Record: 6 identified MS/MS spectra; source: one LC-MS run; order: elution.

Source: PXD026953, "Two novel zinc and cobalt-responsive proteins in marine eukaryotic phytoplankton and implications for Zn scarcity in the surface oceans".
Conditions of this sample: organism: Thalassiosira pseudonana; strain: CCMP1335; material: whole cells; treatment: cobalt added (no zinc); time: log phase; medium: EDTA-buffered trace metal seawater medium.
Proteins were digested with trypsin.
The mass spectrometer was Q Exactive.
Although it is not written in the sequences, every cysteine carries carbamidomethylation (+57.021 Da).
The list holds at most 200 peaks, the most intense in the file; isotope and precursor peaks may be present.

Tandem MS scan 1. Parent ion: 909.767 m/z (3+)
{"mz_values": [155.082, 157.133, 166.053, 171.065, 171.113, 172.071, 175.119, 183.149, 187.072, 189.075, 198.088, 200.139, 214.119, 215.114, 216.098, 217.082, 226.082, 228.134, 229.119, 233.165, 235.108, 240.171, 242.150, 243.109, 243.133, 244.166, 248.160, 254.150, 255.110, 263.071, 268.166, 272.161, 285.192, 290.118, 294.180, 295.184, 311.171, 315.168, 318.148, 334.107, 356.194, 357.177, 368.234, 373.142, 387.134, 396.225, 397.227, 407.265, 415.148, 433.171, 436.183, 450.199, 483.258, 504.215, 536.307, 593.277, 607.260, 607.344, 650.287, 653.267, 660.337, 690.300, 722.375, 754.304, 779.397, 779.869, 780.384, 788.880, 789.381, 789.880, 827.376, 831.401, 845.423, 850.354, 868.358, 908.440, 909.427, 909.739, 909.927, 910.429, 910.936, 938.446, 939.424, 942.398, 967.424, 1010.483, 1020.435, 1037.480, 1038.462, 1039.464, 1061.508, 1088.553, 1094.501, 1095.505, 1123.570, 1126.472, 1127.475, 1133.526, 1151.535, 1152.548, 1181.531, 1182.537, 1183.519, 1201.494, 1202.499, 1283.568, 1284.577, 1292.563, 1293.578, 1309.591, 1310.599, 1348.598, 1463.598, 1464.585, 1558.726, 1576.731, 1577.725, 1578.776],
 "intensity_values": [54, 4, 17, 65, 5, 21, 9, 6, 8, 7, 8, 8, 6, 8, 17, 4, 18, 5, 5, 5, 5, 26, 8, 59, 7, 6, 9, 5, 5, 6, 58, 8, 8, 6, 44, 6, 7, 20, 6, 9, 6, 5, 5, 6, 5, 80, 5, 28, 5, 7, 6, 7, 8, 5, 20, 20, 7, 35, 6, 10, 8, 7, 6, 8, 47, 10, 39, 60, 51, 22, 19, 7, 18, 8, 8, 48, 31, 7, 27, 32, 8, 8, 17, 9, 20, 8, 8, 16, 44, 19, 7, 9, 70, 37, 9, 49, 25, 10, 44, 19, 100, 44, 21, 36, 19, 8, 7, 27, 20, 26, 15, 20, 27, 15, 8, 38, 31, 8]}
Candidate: GGVTGYDM[Oxidation]AVALPGLQSGEEGDAELFK - high
Assignments: 1181.531: y11 | 396.225: PGLQ internal | 1094.501: y10 | 788.880: y15(2+) | 268.166: LPG internal | 155.082: PG internal | 789.381: y15(2+) 13C | 779.397: y7 | 1151.535: b12 | 1038.462: b11 | 1182.537: y11 13C | 294.180: y2 | 1576.731: y15 | 1095.505: y10 13C | 607.344: y5 | 1577.725: y15 13C | 407.265: y3 | 1292.563: y12-17 | 1309.591: y12 | 789.880: y15(2+) 13C2 | 967.424: b10 | 315.168: b4 | 536.307: y4 | 1152.548: b12 13C | 1039.464: b11 13C | 845.423: y16(2+) | 216.098: QS internal | 939.424: a10 | 1037.480: y9 | 1310.599: y12 13C | 779.869: y15-18(2+) | 1133.526: b12-18 | 334.107: DM[Oxidation]A internal | 1020.435: b11-18 | 850.354: b9-18 | 198.088: QS-18 internal | 1558.726: y15-18 | 483.258: PGLQS internal | 868.358: b9 | 187.072: GE internal | 242.150: LQ internal | 243.133: EL internal | 318.148: M[Oxidation]AV internal | 722.375: y6 | 214.119: b3 | 263.071: DM[Oxidation] internal | 295.184: y2 13C | 650.287: b7 | 171.113: AV internal | 397.227: PGLQ internal 13C

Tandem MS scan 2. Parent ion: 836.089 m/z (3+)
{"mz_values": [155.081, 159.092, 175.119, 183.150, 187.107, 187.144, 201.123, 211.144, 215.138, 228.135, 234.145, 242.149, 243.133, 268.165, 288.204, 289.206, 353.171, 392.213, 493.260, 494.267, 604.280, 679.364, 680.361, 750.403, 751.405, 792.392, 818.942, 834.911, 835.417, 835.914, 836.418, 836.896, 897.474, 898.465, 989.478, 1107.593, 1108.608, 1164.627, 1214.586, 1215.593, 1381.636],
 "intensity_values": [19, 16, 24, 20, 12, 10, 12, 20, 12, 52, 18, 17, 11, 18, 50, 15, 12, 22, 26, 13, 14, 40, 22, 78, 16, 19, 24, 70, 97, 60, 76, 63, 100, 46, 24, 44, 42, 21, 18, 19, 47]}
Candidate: AGLSSYNVGASYATGPLFASVTSASK - fairly high
Assignments: 897.474: y9 | 750.403: y8 | 228.135: VGA internal | 1381.636: b15-18 | 898.465: y19-18(2+) | 1107.593: y11 | 679.364: y7 | 493.260: y5 | 989.478: b11-18 | 392.213: y4 | 680.361: y7 13C | 1164.627: y12 | 183.150: PL-28 internal | 211.144: PL internal | 792.392: b8 | 155.081: GP internal | 234.145: y2 | 268.165: GPL internal | 242.149: b3 | 751.405: y8 13C | 494.267: y5 13C | 187.107: SV internal | 201.123: LS internal

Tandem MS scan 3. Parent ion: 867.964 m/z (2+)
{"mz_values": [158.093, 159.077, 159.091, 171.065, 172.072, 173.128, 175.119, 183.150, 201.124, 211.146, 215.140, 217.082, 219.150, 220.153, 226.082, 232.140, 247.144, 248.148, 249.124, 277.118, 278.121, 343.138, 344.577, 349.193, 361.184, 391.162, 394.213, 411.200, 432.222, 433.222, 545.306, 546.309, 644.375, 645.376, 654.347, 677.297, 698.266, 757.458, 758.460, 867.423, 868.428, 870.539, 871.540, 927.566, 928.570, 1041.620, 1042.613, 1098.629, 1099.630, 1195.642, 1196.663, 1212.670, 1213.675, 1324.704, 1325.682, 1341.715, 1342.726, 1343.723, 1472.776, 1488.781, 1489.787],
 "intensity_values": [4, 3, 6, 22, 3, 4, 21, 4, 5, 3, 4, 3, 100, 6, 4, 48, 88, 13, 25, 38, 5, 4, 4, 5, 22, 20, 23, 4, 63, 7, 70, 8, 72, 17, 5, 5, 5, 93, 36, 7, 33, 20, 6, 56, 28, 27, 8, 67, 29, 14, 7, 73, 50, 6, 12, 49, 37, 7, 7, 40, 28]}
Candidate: FVFENGNGIIVLAEGR - high
Assignments: 219.150: a2 | 757.458: y7 | 247.144: b2 | 1212.670: y12 | 644.375: y6 | 545.306: y5 | 1098.629: y11 | 432.222: y4 | 927.566: y9 | 1213.675: y12 13C | 1341.715: y13 | 232.140: y2 | 1488.781: y14 | 277.118: FE internal | 1342.726: y13 13C | 758.460: y7 13C | 1099.630: y11 13C | 1489.787: y14 13C | 928.570: y9 13C | 249.124: FE-28 internal | 394.213: b3 | 361.184: y3 | 175.119: y1 | 391.162: FEN internal | 870.539: y8 | 645.376: y6 13C | 1195.642: y12-17 | 248.148: b2 13C | 546.309: y5 13C | 433.222: y4 13C | 1343.723: y13 13C2 | 871.540: y8 13C | 220.153: a2 13C | 677.297: b6-17 | 278.121: FE internal 13C | 158.093: y1-17 | 343.138: NGNG internal | 172.072: NG internal

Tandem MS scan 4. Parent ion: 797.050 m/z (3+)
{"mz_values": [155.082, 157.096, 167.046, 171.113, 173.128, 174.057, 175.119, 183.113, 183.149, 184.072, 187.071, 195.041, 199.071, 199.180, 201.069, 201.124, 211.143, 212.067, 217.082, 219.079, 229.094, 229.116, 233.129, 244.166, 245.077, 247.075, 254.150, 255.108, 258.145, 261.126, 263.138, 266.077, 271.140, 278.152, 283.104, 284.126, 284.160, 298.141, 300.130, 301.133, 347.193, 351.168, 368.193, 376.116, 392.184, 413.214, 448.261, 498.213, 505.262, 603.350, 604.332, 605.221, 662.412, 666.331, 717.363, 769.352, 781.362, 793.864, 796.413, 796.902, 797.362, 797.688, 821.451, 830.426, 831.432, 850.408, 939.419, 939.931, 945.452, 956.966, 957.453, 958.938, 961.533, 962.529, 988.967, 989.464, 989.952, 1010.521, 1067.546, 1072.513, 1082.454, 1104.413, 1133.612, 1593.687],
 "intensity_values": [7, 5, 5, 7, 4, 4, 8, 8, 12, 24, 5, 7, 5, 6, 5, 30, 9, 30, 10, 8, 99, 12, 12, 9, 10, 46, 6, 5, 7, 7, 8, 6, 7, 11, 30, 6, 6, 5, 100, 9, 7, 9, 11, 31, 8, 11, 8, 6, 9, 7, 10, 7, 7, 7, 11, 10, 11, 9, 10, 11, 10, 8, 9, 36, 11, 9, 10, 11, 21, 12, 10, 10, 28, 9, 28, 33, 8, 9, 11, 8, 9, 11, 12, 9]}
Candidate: NNAIVGNIGHFDNEIDM[Oxidation]AGLMK - fairly high
Assignments: 300.130: b3 | 229.094: b2 | 989.464: y18(2+) 13C | 283.104: b3-17 | 212.067: b2-17 | 988.967: y18(2+) | 956.966: y18-64(2+) | 781.362: y7 | 717.363: y7-64 | 413.214: b4 | 278.152: y2 | 939.419: y17(2+) | 301.133: b3 13C | 1593.687: y14 | 448.261: y4 | 1072.513: y20-17(2+) | 666.331: y6 | 261.126: y2-17 | 271.140: VGN internal

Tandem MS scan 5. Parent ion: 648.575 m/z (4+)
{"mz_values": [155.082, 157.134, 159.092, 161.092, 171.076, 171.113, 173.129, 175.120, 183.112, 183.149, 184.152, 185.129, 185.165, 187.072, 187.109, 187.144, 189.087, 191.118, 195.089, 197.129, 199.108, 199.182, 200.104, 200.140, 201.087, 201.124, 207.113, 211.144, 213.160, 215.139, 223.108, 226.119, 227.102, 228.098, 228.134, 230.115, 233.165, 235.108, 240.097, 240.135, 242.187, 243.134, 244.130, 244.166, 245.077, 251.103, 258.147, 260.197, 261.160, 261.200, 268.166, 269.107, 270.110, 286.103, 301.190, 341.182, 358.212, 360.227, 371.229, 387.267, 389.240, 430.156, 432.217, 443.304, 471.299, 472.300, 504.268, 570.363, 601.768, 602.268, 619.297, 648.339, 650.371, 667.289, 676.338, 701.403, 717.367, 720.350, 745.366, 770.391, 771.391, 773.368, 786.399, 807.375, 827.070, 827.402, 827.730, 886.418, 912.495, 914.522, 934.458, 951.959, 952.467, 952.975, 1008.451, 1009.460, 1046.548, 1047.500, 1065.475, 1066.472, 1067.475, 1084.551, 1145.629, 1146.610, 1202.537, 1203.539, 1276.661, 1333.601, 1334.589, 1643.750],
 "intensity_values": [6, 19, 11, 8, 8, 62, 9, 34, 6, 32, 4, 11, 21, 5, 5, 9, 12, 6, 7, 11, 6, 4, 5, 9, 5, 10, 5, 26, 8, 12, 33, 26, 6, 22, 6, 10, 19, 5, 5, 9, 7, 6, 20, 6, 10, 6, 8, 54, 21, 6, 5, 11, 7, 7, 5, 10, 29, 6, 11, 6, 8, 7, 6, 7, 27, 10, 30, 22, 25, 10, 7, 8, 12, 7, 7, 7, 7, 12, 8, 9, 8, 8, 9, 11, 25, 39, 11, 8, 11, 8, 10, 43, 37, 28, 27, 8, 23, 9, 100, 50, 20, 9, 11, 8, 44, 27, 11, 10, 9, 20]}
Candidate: LGSTSDKPIFLVMHGGSGSTDDEIK - high
Assignments: 1065.475: y11 | 171.113: b2 | 260.197: y2 | 1066.472: y11 13C | 1202.537: y12 | 951.959: y18(2+) | 952.467: y18(2+) 13C | 504.268: y4 | 358.212: PIF internal | 952.975: y18(2+) 13C2 | 471.299: PIFL internal | 1008.451: y10 | 1203.539: y12 13C | 601.768: y12(2+) | 1046.548: b10 | 570.363: PIFLV internal | 1067.475: y11 13C2 | 720.350: y6 | 371.229: y3-18 | 807.375: y7 | 472.300: PIFL internal 13C | 602.268: y12(2+) 13C | 341.182: b4-18 | 786.399: b8 | 240.135: b3-18 | 773.368: y15(2+) | 1009.460: y10 13C | 258.147: b3 | 389.240: y3 | 701.403: PIFLVM internal | 619.297: y5 | 242.187: y2-18 | 667.289: y13(2+) | 261.200: y2 13C | 360.227: FLV internal

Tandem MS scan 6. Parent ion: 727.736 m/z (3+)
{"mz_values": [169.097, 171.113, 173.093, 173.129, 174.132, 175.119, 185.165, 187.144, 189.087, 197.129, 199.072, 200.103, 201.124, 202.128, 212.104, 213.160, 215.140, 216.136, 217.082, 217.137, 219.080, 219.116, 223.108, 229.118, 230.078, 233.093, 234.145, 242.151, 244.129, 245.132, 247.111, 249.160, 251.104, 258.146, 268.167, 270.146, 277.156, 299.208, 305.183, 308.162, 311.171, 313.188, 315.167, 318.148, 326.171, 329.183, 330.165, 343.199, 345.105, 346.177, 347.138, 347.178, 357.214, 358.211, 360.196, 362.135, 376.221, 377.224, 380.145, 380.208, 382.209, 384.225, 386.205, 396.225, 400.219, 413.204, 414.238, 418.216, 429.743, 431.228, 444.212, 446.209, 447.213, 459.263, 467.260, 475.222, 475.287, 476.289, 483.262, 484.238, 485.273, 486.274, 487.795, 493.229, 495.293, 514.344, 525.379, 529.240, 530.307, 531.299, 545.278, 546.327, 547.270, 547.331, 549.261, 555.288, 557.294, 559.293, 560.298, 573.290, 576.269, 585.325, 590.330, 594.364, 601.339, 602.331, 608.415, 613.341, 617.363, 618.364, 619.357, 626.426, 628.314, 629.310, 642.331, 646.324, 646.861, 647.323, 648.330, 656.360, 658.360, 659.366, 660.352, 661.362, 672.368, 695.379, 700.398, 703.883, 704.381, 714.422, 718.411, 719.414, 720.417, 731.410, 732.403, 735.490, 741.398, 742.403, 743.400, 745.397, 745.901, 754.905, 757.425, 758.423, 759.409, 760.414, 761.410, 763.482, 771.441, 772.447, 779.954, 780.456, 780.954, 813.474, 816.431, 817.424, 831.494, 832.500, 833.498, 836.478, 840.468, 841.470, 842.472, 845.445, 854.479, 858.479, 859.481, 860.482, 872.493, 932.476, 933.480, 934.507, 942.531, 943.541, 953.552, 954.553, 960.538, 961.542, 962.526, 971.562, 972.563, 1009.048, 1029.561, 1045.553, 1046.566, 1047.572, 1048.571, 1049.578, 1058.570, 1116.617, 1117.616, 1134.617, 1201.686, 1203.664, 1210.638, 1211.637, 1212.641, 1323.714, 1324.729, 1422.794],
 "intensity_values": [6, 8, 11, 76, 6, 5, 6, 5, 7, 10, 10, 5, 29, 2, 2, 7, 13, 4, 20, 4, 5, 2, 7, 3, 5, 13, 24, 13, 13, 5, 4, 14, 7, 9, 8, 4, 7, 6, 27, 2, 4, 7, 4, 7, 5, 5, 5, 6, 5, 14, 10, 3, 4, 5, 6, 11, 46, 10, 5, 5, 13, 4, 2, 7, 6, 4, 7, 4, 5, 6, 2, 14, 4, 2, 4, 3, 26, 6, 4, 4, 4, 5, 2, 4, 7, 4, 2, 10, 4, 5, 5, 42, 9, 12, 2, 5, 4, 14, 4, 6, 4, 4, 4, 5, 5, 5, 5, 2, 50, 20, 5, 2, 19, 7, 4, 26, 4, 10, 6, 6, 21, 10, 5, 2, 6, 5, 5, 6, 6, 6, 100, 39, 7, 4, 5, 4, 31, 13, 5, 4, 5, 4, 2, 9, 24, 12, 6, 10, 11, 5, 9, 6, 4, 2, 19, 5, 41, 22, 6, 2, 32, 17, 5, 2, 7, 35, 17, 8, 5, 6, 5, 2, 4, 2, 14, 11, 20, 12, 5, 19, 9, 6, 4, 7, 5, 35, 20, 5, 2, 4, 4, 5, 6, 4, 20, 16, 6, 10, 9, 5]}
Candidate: TVGAAM[Oxidation]VLVLYSEITAAVAASK - high
Assignments: 718.411: y8 | 173.129: a2 | 617.363: y7 | 376.221: y4 | 546.327: y6 | 831.494: y9 | 719.414: y8 13C | 1047.572: y11 | 858.479: b9 | 840.468: b9-18 | 741.398: b8-18 | 201.124: b2 | 305.183: y3 | 475.287: y5 | 646.324: b7 | 234.145: y2 | 759.409: b8 | 832.500: y9 13C | 1048.571: y11 13C | 217.082: SE internal | 1210.638: y12 | 960.538: y10 | 618.364: y7 13C | 971.562: b10 | 628.314: b7-18 | 859.481: b9 13C | 841.470: b9-18 13C | 1211.637: y12 13C | 953.552: b10-18 | 249.160: LY-28 internal | 244.129: TAA internal | 233.093: YS-18 internal | 242.151: AAV internal | 742.403: b8-18 13C | 215.140: IT internal | 382.209: b5-18 | 547.331: y6 13C | 760.414: b8 13C | 961.542: y10 13C | 173.093: TA internal | 362.135: YSE-18 internal | 954.553: b10-18 13C | 647.323: b7 13C | 529.240: b6-18 | 347.138: GAAM[Oxidation] internal | 197.129: IT-18 internal | 1323.714: y13 | 377.224: y4 13C | 199.072: SE-18 internal | 972.563: b10 13C | 258.146: b3 | 860.482: b9 13C2 | 171.113: AV internal | 313.188: AAVA internal | 318.148: AM[Oxidation]V internal | 251.104: YS internal | 720.417: y8 13C2 | 213.160: VL internal | 277.156: LY internal | 223.108: YS-28 internal | 189.087: SE-28 internal | 174.132: a2 13C | 476.289: y5 13C | 400.219: b5 | 648.330: b7 13C2 | 360.196: M[Oxidation]VL internal | 185.165: VL-28 internal | 343.199: TAAV internal | 1212.641: y12 13C2 | 833.498: y9 13C2 | 761.410: b8 13C2 | 842.472: b9-18 13C2 | 330.165: SEI internal | 1049.578: y11 13C2 | 187.144: IT-28 internal | 700.398: y8-18 | 358.211: y4-18 | 245.132: TAA internal 13C | 1422.794: y14 | 329.183: b4 | 380.145: YSE internal | 1134.617: b11 | 200.103: GAA internal | 962.526: y19(2+) | 743.400: b8-18 13C2 | 219.080: AM[Oxidation] internal | 216.136: y2-18 | 357.214: ITAA internal | 311.171: b4-18 | 731.410: a8 | 1116.617: b11-18 | 493.229: LYSE internal | 247.111: M[Oxidation]V internal | 1029.561: y11-18 | 1117.616: b11-18 13C | 942.531: y10-18 | 943.541: y10-18 13C | 459.263: M[Oxidation]VLV internal | 202.128: b2 13C | 219.116: M[Oxidation]V-28 internal